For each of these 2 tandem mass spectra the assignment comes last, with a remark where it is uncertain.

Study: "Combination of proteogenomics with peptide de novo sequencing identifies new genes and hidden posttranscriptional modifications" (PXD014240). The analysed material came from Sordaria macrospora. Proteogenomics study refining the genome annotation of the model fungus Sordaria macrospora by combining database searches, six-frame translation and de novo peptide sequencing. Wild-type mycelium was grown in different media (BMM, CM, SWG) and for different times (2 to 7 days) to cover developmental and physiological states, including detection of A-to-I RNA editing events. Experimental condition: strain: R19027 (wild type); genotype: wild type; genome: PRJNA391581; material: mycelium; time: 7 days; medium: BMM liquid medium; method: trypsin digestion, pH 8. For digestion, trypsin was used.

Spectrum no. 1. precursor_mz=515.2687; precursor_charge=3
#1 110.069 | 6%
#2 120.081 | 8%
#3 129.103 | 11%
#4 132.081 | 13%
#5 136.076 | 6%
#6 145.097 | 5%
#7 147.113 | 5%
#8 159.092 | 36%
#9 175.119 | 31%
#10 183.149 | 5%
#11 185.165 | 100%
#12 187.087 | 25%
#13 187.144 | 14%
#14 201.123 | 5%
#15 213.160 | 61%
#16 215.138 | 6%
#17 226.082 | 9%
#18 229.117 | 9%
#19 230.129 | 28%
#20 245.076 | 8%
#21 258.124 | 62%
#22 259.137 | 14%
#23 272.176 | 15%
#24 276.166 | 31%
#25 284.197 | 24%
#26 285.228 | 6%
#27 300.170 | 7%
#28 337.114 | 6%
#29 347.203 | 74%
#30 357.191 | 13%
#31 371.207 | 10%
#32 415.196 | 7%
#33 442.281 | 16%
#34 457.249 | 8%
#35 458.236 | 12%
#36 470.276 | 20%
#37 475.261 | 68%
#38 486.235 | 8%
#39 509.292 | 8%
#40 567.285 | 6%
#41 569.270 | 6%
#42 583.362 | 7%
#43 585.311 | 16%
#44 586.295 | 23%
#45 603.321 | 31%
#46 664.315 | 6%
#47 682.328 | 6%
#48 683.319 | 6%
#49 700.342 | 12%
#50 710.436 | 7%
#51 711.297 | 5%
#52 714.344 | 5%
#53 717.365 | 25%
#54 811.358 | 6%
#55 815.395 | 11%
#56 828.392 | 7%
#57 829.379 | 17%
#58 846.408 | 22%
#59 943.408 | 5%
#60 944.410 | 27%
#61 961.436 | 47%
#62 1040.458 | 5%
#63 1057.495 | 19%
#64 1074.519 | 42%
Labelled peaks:
* 175.12 = y1
* 276.17 = y2
* 347.20 = y3
* 475.26 = y4
* 603.32 = y5
* 717.37 = y6
* 846.41 = y7
* 961.44 = y8
* 1074.52 = y9
* 213.16 = b2
* 284.20 = b3
* 470.28 = b4
* 583.36 = b5
* 259.14 = y2-NH3
* 457.25 = y4-H2O
* 458.24 = y4-NH3
* 585.31 = y5-H2O
* 586.30 = y5-NH3
* 700.34 = y6-NH3
* 828.39 = y7-H2O
* 829.38 = y7-NH3
* 415.20 = y7-NH3^2
* 944.41 = y8-NH3
* 1057.50 = y9-NH3
* 185.17 = a2
* 442.28 = a4
* 201.12 = int. LD-CO
* 229.12 = int. LD
* 230.13 = int. AW-CO
* 245.08 = int. DE
* 258.12 = int. AW
* 272.18 = int. WL-CO
* 300.17 = int. WL
* 357.19 = int. VAW
* 371.21 = int. AWL
* 486.24 = int. AWLD
* 159.09 = W immonium
Proposed sequence: IVAWLDENQQATR
How sure: 0.99
Elemental formula: C67H106N20O22
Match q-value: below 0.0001
From protein: Heat shock protein 70 (SMACR_08900, A0A8S8ZGZ7)
Location: 576-588
Neutral mass: 1542.784 Da

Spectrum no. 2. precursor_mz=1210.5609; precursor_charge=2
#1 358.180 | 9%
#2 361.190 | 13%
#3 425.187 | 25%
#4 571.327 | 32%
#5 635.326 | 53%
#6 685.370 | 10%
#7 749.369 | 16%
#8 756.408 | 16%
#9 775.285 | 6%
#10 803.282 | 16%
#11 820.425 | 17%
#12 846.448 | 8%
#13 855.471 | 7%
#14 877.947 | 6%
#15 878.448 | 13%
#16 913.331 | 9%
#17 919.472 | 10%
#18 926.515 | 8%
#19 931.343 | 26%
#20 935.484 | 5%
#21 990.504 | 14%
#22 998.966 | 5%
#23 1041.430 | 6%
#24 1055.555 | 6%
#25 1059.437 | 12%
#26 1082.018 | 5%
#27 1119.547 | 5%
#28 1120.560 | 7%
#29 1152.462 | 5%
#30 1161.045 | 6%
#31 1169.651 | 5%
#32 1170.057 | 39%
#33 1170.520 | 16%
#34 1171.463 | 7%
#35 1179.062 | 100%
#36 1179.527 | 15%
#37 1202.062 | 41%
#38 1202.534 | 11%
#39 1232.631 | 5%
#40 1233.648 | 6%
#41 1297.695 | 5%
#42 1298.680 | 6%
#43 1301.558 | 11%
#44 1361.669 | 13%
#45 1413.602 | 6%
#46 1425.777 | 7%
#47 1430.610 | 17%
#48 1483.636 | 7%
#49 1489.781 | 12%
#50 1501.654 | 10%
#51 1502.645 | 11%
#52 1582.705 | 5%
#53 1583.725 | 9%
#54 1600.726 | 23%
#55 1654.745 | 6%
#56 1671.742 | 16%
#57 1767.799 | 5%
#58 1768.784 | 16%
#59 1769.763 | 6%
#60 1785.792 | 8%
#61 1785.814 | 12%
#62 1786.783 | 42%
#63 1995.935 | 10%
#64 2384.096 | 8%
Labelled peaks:
* 425.19 = y3
* 635.33 = y5
* 749.37 = y6
* 919.47 = y8
* 990.50 = y9
* 1119.55 = y10
* 1232.63 = y11
* 1361.67 = y12
* 1489.78 = y13
* 877.95 = y15^2
* 803.28 = b6
* 931.34 = b7
* 1059.44 = b8
* 1301.56 = b10
* 1430.61 = b11
* 1501.65 = b12
* 1600.73 = b13
* 1671.74 = b14
* 1785.79 = b15
* 1995.94 = b17
* 361.19 = y3-CH4SO
* 571.33 = y5-CH4SO
* 685.37 = y6-CH4SO
* 756.41 = y7-CH4SO
* 855.47 = y8-CH4SO
* 926.52 = y9-CH4SO
* 1055.56 = y10-CH4SO
* 1425.78 = y13-CH4SO
* 913.33 = b7-H2O
* 1041.43 = b8-H2O
* 1171.46 = b9-NH3
* 1413.60 = b11-NH3
* 1483.64 = b12-H2O
* 1582.71 = b13-H2O
* 1654.75 = b14-NH3
* 1767.80 = b15-H2O
* 1768.78 = b15-NH3
* 775.29 = a6
* 1202.06 = precursor-NH3^2
* 1502.65 = b12 13C
Proposed sequence: EEYEDHQKELEAVANPIMM(ox)K
How sure: 0.55
Other possibilities: EEYEDHQKELEAVANPIM(ox)MK (confidence 0.45)
From protein: Heat shock protein 70 (SMACR_08900, A0A8S8ZGZ7)
Location: 589-608
Neutral mass: 2419.107 Da